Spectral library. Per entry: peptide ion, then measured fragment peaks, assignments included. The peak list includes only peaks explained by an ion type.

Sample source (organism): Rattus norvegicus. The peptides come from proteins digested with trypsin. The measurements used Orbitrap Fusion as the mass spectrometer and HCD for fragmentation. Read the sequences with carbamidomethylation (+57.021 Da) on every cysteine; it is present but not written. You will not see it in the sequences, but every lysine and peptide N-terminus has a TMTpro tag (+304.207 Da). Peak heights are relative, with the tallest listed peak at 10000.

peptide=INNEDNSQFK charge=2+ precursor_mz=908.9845
<pre>
pico 305.214 intens. 10000 whole tag
pico 390.303 intens. 6060 a1+
pico 418.298 intens. 9054 b1+
pico 451.320 intens. 9201 y1+
pico 532.341 intens. 2804 b2+
pico 598.388 intens. 5064 y2+
pico 618.388 intens. 667 a3+
pico 646.384 intens. 1548 b3+
pico 709.421 intens. 841 y3-NH3+
pico 726.447 intens. 1581 y3+
pico 747.430 intens. 991 a4+
pico 775.426 intens. 2280 b4+
pico 813.479 intens. 2255 y4+
pico 873.430 intens. 744 b5-NH3+
pico 890.453 intens. 4356 b5+
pico 899.978 intens. 1081 p-H2O++
pico 900.473 intens. 3513 p-NH3++
pico 927.521 intens. 2790 y5+
pico 1004.494 intens. 1580 b6+
pico 1042.548 intens. 739 y6+
pico 1063.532 intens. 734 a7+
pico 1073.519 intens. 1125 b7-H2O+
pico 1091.529 intens. 1432 b7+
pico 1202.557 intens. 947 b8-NH3+
pico 1219.587 intens. 2087 b8+
pico 1366.652 intens. 1253 b9+
pico 1382.640 intens. 661 y9-NH3+
pico 1399.667 intens. 1320 y9+
</pre>
Estimated probability: 99%

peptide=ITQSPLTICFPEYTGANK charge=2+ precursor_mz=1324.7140
<pre>
pico 183.149 intens. 469 int(PL-CO)
pico 211.144 intens. 434 int(PL)
pico 215.139 intens. 257 int(LT)
pico 227.103 intens. 826 int(PE)
pico 230.114 intens. 305 int(TQ)
pico 280.111 intens. 345 int(CF-CO)
pico 294.181 intens. 1075 int(PLT-H2O)
pico 298.176 intens. 259 int(SPL)
pico 305.214 intens. 5833 whole tag
pico 308.106 intens. 354 int(CF)
pico 312.192 intens. 767 int(PLT)
pico 317.146 intens. 345 int(TQS)
pico 390.166 intens. 483 int(PEY)
pico 390.304 intens. 4994 a1+
pico 418.299 intens. 10000 b1+
pico 451.320 intens. 4537 y1+
pico 491.351 intens. 269 a2+
pico 501.336 intens. 681 b2-H2O+
pico 519.346 intens. 3858 b2+
pico 548.337 intens. 360 y2-NH3+
pico 565.363 intens. 3558 y2+
pico 619.410 intens. 1177 a3+
pico 629.394 intens. 1327 b3-H2O+
pico 636.400 intens. 1594 y3+
pico 647.405 intens. 4885 b3+
pico 693.422 intens. 3529 y4+
pico 706.442 intens. 1645 a4+
pico 716.427 intens. 1010 b4-H2O+
pico 734.437 intens. 6477 b4+
pico 794.469 intens. 2167 y5+
pico 813.479 intens. 337 b5-H2O+
pico 916.579 intens. 582 a6+
pico 944.574 intens. 1712 b6+
pico 957.532 intens. 1307 y6+
pico 1017.627 intens. 389 a7+
pico 1027.611 intens. 873 b7-H2O+
pico 1045.621 intens. 1374 b7+
pico 1140.695 intens. 727 b8-H2O+
pico 1158.707 intens. 483 b8+
pico 1166.609 intens. 356 y8-NH3+
pico 1183.628 intens. 2953 y8+
pico 1318.735 intens. 445 b9+
pico 1319.739 intens. 537 b9+ M+1
pico 1330.697 intens. 490 y9+
pico 1331.699 intens. 540 y9+ M+1
pico 1490.725 intens. 409 y10+
pico 1491.730 intens. 609 y10+ M+1
</pre>
Estimated probability: 99%

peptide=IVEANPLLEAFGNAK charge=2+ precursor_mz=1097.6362
<pre>
pico 120.081 intens. 644 imm. F
pico 305.214 intens. 6266 whole tag
pico 324.228 intens. 562 int(PLL)
pico 390.303 intens. 4313 a1+
pico 418.298 intens. 10000 b1+
pico 451.319 intens. 6211 y1+
pico 489.371 intens. 551 a2+
pico 517.367 intens. 4255 b2+
pico 522.357 intens. 2820 y2+
pico 524.308 intens. 535 int(PLLEA)
pico 618.414 intens. 841 a3+
pico 636.399 intens. 1083 y3+
pico 646.409 intens. 4964 b3+
pico 689.450 intens. 643 a4+
pico 693.421 intens. 3707 y4+
pico 717.446 intens. 4015 b4+
pico 803.494 intens. 1227 a5+
pico 831.488 intens. 6111 b5+
pico 840.489 intens. 2511 y5+
pico 911.526 intens. 2617 y6+
pico 928.540 intens. 1107 b6+
pico 1013.630 intens. 649 a7+
pico 1022.558 intens. 482 y7-H2O+
pico 1040.568 intens. 1571 y7+
pico 1041.626 intens. 1464 b7+
pico 1153.651 intens. 948 y8+
pico 1154.709 intens. 937 b8+
pico 1283.750 intens. 1151 b9+
pico 1354.787 intens. 815 b10+
pico 1363.787 intens. 1682 y10+
pico 1460.800 intens. 743 y11-NH3+
pico 1477.826 intens. 459 y11+
</pre>
Estimated probability: 99%

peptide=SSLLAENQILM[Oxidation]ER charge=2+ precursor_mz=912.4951
<pre>
pico 175.119 intens. 1486 y1+
pico 286.151 intens. 259 y2-H2O+
pico 304.162 intens. 465 y2+
pico 305.214 intens. 967 whole tag
pico 364.252 intens. 309 a1+
pico 392.246 intens. 1064 b1+
pico 461.268 intens. 266 b2-H2O+
pico 479.278 intens. 996 b2+
pico 500.282 intens. 350 y4-CH4SO+
pico 564.367 intens. 584 a3+
pico 592.362 intens. 1661 b3+
pico 613.366 intens. 313 y5-CH4SO+
pico 705.446 intens. 1471 b4+
pico 741.426 intens. 262 y6-CH4SO+
pico 776.483 intens. 1037 b5+
pico 855.467 intens. 985 y7-CH4SO+
pico 880.496 intens. 10000 p-CH4SO++
pico 905.525 intens. 1052 b6+
pico 984.510 intens. 456 y8-CH4SO+
pico 1019.568 intens. 563 b7+
pico 1055.546 intens. 1040 y9-CH4SO+
pico 1147.627 intens. 489 b8+
pico 1168.628 intens. 545 y10-CH4SO+
pico 1260.711 intens. 340 b9+
pico 1281.719 intens. 301 y11-CH4SO+
pico 1368.746 intens. 540 y12-CH4SO+
</pre>
Estimated probability: 99%

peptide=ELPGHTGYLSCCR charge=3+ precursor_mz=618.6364
<pre>
pico 136.076 intens. 1357 imm. Y
pico 158.092 intens. 714 y1-NH3+
pico 167.093 intens. 669 int(GH-CO)
pico 175.119 intens. 1554 y1+
pico 195.088 intens. 913 int(GH)
pico 239.114 intens. 903 int(HT)
pico 248.070 intens. 383 int(SC)
pico 292.140 intens. 661 int(PGH)
pico 305.214 intens. 493 whole tag
pico 318.123 intens. 2251 y2-NH3+
pico 321.068 intens. 451 int(CC)
pico 322.140 intens. 743 int(TGY)
pico 335.149 intens. 682 y2+
pico 406.262 intens. 939 a1+
pico 419.741 intens. 1903 b5++
pico 434.257 intens. 8530 b1+
pico 461.259 intens. 927 b6-H2O++
pico 470.264 intens. 1301 b6++
pico 478.153 intens. 1271 y3-NH3+
pico 489.770 intens. 1482 b7-H2O++
pico 495.180 intens. 709 y3+
pico 498.775 intens. 1171 b7++
pico 519.346 intens. 1295 a2+
pico 547.341 intens. 9121 b2+
pico 565.185 intens. 866 y4-NH3+
pico 568.242 intens. 2208 y9-H2O++
pico 571.301 intens. 388 b8-H2O++
pico 577.247 intens. 320 y9++
pico 582.212 intens. 2927 y4+
pico 612.633 intens. 1318 p-H2O+++
pico 644.394 intens. 920 b3+
pico 645.279 intens. 1122 y11-H2O++
pico 654.284 intens. 418 y11++
pico 673.420 intens. 808 a4+
pico 678.270 intens. 391 y5-NH3+
pico 695.296 intens. 2568 y5+
pico 701.415 intens. 10000 b4+
pico 858.359 intens. 1614 y6+
pico 898.355 intens. 349 y7-NH3+
pico 915.381 intens. 6260 y7+
pico 998.417 intens. 681 y8-H2O+
pico 1016.428 intens. 5693 y8+
pico 1153.486 intens. 352 y9+
pico 1192.498 intens. 339 y10-H2O+
pico 1210.508 intens. 676 y10+
pico 1289.551 intens. 705 y11-H2O+
pico 1307.561 intens. 1218 y11+
</pre>
Estimated probability: 99%